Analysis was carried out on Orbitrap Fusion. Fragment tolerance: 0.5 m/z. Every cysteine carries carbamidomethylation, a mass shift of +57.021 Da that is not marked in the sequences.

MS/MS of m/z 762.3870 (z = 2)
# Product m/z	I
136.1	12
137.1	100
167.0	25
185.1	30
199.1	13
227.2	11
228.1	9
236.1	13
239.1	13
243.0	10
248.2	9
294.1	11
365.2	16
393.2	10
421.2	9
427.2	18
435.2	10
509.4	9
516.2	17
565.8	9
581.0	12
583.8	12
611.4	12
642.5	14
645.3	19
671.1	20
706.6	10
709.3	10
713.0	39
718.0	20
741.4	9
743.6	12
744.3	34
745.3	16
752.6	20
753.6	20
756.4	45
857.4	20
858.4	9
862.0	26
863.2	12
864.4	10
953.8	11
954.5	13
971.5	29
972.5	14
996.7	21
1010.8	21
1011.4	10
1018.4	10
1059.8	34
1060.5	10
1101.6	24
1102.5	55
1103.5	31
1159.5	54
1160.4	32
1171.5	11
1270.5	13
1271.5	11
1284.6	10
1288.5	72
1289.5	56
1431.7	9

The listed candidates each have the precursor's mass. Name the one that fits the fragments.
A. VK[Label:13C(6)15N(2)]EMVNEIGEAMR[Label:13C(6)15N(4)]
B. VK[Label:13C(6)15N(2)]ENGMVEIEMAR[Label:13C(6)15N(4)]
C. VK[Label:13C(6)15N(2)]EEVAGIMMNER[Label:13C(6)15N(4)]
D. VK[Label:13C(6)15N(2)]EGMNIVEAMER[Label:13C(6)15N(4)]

D fits best.

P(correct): 99%
Peaks accounted for: 167.0 = y1-H2O | 185.1 = y1 | 236.1 = b2 | 365.2 = b3 | 427.2 = y3-H2O | 516.2 = y4 | 645.3 = y5 | 713.0 = y12 2+ | 744.3 = y6 | 745.3 = y6 isotope | 857.4 = y7 | 858.4 = y7 isotope | 971.5 = y8 | 972.5 = y8 isotope | 1102.5 = y9 | 1103.5 = y9 isotope | 1159.5 = y10 | 1160.4 = y10 isotope | 1288.5 = y11 | 1289.5 = y11 isotope